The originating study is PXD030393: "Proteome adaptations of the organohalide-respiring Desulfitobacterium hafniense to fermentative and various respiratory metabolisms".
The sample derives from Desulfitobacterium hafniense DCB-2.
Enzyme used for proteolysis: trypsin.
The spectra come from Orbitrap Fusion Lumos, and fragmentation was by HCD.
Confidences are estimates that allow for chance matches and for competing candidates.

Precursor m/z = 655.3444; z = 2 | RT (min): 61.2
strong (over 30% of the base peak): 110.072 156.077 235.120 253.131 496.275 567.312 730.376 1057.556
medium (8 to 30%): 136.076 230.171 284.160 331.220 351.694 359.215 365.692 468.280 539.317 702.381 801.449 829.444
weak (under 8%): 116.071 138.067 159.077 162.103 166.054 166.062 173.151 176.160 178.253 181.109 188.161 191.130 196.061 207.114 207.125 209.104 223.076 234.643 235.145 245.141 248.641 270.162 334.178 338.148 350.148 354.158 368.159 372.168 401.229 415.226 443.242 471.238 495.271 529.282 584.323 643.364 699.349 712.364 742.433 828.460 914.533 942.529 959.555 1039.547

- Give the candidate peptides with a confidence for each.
  (+229.16)-EHAYVLDPH (prob. 99%)

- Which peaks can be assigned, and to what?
  - 110.072: Imm-H
- 136.076: Imm-Y
- 138.067: y1-H2O
- 156.077: y1
- 181.109: int HA-CO
- 209.104: int HA
- 230.171: whole tag
- 235.120: y2-H2O
- 253.131: y2
- 331.220: a1
- 334.178: int AYV
- 350.148: y3-H2O
- 359.215: b1
- 365.692: b4^2+
- 368.159: y3
- 372.168: int HAY
- 415.226: b5^2+
- 468.280: a2
- 471.238: int HAYV
- 496.275: b2
- 529.282: b7^2+
- 539.317: a3
- 567.312: b3
- 702.381: a4
- 712.364: b4-H2O
- 730.376: b4
- 801.449: a5
- 829.444: b5
- 914.533: a6
- 942.529: b6
- 1039.547: b7-H2O
- 1057.556: b7

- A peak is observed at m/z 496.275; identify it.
  That peak, m/z 496.275, is b2: the first 2 residues (EH), charge 1+.

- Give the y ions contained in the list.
  y1, y2 and y3.

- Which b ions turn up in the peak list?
  b1, b2, b3, b4, b5, b6 and b7.